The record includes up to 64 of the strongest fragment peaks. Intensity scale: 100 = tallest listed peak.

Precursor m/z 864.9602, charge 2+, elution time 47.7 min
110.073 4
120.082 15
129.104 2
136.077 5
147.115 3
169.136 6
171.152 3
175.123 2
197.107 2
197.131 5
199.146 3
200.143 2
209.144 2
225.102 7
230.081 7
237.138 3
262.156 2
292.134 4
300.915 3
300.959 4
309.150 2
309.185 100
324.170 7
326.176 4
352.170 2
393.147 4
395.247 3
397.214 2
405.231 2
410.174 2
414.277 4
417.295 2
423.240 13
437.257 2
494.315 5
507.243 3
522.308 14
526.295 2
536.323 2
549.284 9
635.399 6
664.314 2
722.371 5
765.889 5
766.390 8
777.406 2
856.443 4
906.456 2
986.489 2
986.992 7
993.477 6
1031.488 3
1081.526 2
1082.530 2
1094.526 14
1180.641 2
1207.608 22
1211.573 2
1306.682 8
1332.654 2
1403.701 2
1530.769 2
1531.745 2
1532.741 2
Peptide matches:
  VVSHVITSELDWTSR [confident, 99%]
Modified residues: none
Formula: C76H121N21O25
Calculated mass: 1727.8842 Da
Precursor mass error: +12.5 ppm
Bonds covered: 11 of 14
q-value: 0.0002
Source protein: isochorismate synthase (C122C_1202, A0A9Q3XT26)
Residues: 119-133
Taxon: Leuconostoc gasicomitatum
What each peak is: 110.073 (Imm-H), 171.152 (a2), 175.123 (y1), 199.146 (b2), 262.156 (y2), 324.170 (int(VSH)), 395.247 (a4), 405.231 (b4-H2O), 423.240 (b4), 437.257 (int(SHVI)), 494.315 (a5), 522.308 (b5), 549.284 (y4), 635.399 (b6), 664.314 (y5), 722.371 (y12^2+), 765.889 (y13^2+), 766.390 (y13^2+ 13C), 777.406 (y6), 856.443 (prec-NH3^2+), 993.477 (y8), 1094.526 (y9), 1180.641 (b11), 1207.608 (y10), 1306.682 (y11), 1530.769 (y13)

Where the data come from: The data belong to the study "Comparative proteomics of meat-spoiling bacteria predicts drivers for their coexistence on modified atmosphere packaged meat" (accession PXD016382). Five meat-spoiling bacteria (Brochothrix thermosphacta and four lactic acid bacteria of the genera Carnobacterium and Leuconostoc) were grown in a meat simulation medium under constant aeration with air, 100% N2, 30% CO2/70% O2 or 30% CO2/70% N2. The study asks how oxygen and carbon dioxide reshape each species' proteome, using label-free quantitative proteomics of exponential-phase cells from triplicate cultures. Experimental condition: material: bacterial cells; medium: meat simulation medium; time: exponential growth phase. The protein sample was treated with trypsin for digestion. MS instrument: Q Exactive HF-X | fragmentation: HCD.